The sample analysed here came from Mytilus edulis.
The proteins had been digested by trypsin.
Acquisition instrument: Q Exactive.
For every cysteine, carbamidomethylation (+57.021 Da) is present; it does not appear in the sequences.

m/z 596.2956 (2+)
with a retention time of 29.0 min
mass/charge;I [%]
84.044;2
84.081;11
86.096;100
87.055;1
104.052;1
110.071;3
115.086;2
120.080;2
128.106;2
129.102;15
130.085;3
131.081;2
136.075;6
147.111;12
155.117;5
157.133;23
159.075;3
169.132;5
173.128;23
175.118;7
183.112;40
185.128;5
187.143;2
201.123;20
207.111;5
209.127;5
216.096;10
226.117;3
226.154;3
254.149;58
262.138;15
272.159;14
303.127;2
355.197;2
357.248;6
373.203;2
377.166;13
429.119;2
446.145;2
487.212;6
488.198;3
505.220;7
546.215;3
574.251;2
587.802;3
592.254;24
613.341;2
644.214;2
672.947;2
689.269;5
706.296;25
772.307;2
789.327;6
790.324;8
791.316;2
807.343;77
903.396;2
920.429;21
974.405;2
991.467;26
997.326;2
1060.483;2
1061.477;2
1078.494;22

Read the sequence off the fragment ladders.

Precursor m/z 596.2956 at 2+ works out to 1190.577 Da neutral mass.

y ladder as read from the C-terminus, with water plus a proton (19.018) as the base:
y1 147.111: +128.093 = K
y2 262.138: +115.027 = D
y3 377.166: +115.028 = D
y4 505.220: +128.054 = Q
y5 592.254: +87.034 = S
y6 706.296: +114.042 = N
y7 807.343: +101.047 = T
y8 920.429: +113.086 = L/I
y9 991.467: +71.038 = A
y10 1078.494: +87.027 = S
Remaining mass between the last y ion and MH+: 113.09 = L/I

b series, read from the N-terminus, starting from a proton (1.007):
b2 201.123: +200.116 = a gap, perhaps L/I + S, or T + V
b3 272.159: +71.036 = A

The matched sequence, LSAITNSQDDK, has a theoretical mass of 1190.578 Da. The steps do not tell L from I, so the letters chosen there are not shown by the ladders.

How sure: firm
Peaks accounted for: 84.04 = Imm-Q-NH3, 84.08 = Imm-K-NH3, 86.10 = Imm-L/I, 87.06 = Imm-N, 129.10 = y1-H2O, 130.09 = y1-NH3, 131.08 = SA-CO internal, 147.11 = y1, 157.13 = AI-CO internal, 159.08 = SA internal, 173.13 = a2, 183.11 = b2-H2O, 185.13 = AI internal, 201.12 = b2, 216.10 = TN internal, 254.15 = b3-H2O, 262.14 = y2, 272.16 = b3, 303.13 = TNS internal, 373.20 = SAIT internal, 377.17 = y3, 487.21 = y4-H2O, 488.20 = y4-NH3, 505.22 = y4, 592.25 = y5, 689.27 = y6-NH3, 706.30 = y6, 789.33 = y7-H2O, 790.32 = y7-NH3, 807.34 = y7, 903.40 = y8-NH3, 920.43 = y8, 991.47 = y9, 1060.48 = y10-H2O, 1061.48 = y10-NH3, 1078.49 = y10